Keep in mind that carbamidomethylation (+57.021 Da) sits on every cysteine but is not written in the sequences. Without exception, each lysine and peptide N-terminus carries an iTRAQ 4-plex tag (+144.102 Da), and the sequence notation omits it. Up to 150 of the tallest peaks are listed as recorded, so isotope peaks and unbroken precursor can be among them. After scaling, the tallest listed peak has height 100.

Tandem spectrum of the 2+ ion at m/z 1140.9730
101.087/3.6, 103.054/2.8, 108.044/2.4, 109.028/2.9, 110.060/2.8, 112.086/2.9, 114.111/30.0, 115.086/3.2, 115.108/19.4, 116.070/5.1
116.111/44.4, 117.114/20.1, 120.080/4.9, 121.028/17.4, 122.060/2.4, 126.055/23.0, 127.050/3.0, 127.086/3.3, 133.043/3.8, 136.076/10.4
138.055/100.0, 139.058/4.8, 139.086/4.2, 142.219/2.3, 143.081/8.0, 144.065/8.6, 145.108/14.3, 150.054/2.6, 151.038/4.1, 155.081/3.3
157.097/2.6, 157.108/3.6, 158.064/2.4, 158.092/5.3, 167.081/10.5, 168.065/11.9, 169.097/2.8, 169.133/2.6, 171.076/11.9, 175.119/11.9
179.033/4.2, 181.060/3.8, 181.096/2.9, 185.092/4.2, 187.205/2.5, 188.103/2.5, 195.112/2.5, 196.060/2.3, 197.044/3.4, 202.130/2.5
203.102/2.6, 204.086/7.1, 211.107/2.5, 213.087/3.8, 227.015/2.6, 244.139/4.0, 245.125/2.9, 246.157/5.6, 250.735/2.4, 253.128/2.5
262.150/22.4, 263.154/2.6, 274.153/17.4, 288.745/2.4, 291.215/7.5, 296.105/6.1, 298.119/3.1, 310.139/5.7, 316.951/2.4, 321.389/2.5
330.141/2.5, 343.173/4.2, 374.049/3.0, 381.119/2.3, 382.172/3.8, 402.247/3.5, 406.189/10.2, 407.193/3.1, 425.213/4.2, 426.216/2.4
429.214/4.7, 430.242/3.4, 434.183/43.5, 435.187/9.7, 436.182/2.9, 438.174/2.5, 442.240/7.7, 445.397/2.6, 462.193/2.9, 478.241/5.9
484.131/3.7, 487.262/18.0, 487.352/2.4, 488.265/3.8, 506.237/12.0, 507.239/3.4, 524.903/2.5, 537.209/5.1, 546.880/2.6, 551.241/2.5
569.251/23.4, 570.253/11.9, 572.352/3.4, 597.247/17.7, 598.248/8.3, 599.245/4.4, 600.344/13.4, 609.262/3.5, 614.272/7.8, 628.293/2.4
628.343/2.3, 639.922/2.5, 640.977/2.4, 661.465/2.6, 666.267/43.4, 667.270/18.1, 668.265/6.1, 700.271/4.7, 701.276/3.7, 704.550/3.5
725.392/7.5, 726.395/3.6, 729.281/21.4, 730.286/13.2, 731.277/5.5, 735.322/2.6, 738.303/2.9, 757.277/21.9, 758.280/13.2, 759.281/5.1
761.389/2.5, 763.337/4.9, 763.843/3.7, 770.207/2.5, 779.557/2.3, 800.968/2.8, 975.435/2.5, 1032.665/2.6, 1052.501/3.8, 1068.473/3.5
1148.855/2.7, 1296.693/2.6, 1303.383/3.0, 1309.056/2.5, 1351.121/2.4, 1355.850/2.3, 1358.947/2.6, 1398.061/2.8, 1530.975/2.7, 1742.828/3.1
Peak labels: [(175.12, "y(1) +R"), (262.15, "y(2) +S"), (537.21, "y(4) +CD"), (700.27, "y(5) +Y"), (1068.47, "y(9)"), (274.15, "b(1) +E"), (434.18, "b(2) +C"), (597.25, "b(3) +Y"), (757.28, "b(4) +C"), (157.11, "y(1)-H2O"), (158.09, "y(1)-NH3"), (244.14, "y(2)-H2O"), (245.13, "y(2)-NH3"), (246.16, "a(1)"), (406.19, "a(2)"), (569.25, "a(3)"), (729.28, "a(4)"), (310.14, "int. PPD"), (484.13, "int. CYC"), (112.09, "imm(R-NH3)"), (120.08, "imm(F)"), (133.04, "imm(C(cam))"), (136.08, "imm(Y)"), (145.11, "intact tag"), (114.11, "reporter"), (115.11, "reporter"), (116.11, "reporter"), (117.11, "reporter"), (263.15, "y(2) isotope"), (407.19, "a(2) isotope"), (435.19, "b(2) isotope"), (570.25, "a(3) isotope"), (598.25, "b(3) isotope"), (701.28, "y(5) isotope"), (730.29, "a(4) isotope"), (758.28, "b(4) isotope"), (759.28, "b(4) 2nd isotope")]
Putative peptide: ECYCPPDFPSALYCDSR
Posterior probability: 99%
Lower-ranked matches: n/a
Modified residues: only the fixed ones
Precursor mass error: -4.1 ppm
Bonds covered: 9 of 16
Protein: Prolargin (PRELP, P51888)
Position in protein: 76-92
Protein's organism: Homo sapiens
Residues whose order the peaks leave open: P5-F8, P9-L12, C14-D15

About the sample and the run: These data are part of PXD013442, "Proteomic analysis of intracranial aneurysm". Species: Homo sapiens. Sample details: material: brain vessel tissue; groups in itraq mix: control and three intracranial aneurysm subgroups (pooled). Peptides were generated by digestion with trypsin. The spectra come from LTQ Orbitrap, and fragmentation was by HCD.